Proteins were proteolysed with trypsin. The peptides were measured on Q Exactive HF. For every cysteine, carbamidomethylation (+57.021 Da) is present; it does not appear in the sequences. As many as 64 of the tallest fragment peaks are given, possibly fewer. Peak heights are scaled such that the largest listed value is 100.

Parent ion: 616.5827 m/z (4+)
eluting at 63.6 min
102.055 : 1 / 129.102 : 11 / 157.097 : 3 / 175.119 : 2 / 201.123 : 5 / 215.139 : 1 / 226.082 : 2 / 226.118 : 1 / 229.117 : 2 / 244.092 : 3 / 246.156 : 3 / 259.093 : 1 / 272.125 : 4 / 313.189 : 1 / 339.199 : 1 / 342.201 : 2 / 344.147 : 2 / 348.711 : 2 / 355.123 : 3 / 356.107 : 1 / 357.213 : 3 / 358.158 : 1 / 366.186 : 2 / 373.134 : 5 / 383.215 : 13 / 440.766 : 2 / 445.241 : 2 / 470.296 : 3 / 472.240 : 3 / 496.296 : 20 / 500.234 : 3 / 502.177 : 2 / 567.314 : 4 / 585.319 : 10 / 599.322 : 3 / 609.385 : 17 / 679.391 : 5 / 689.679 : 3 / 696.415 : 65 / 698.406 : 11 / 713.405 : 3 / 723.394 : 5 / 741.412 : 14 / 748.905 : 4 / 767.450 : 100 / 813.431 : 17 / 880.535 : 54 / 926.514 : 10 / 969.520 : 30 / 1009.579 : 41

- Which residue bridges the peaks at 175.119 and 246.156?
  Measured gap 71.037 versus residue mass 71.037: a match to alanine (A).

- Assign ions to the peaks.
  y7	767.45
y6	696.42
y8	880.54
y9	1009.58
b9	969.52
y4	496.30
y5	609.39
b7	741.41
y3	383.22
a2	129.10
y6-NH3	679.39
b7-H2O	723.39
int. ENE	373.13
int. SL	201.12
b3	272.13
int. LDKL	470.30
int. ENE-H2O	355.12
b2	157.10
int. EN	244.09
a5	472.24
y2	246.16
b5	500.23
int. LDK	357.21
y8^2+	440.77
int. DL	229.12
int. LLD	342.20
y6^2+	348.71
int. ENEE	502.18
int. EN-H2O	226.08
y3-NH3	366.19
y1	175.12
int. DLD	344.15
int. DLE	358.16
int. EE	259.09
imm(E)	102.06

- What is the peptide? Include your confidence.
    GVDLDKLLDLENEELASLLHAR, 99%

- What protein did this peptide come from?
  40S ribosomal protein S15 (PPAR00522_LOCUS2500, A0A7S0UPX5, Polytomella parva), residues 30 to 51.

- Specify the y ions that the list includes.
  y1, y2, y3, y4, y5, y6, y7, y8 and y9.